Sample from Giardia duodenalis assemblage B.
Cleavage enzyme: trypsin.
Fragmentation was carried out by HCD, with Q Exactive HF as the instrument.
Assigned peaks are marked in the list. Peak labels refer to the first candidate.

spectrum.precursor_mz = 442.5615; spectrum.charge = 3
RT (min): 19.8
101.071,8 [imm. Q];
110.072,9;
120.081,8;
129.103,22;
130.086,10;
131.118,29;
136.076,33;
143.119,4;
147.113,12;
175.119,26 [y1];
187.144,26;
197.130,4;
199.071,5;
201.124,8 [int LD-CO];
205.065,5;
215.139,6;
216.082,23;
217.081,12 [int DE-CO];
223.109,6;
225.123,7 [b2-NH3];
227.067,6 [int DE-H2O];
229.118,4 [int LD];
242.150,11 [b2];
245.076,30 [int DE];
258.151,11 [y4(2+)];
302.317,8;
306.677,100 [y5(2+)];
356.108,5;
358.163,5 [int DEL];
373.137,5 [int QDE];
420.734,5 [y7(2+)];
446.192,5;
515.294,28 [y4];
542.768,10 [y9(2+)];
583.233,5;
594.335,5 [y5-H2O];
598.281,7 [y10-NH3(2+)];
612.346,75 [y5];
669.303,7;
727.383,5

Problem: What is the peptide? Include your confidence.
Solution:
1. LQDELDPPKDR, probability 99%

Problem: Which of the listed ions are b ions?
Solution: b2.

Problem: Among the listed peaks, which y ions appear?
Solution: y1, y4, y5, y7 and y9.

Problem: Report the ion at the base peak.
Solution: m/z 306.677: y5(2+), the last 5 residues (PPKDR), charge 2+.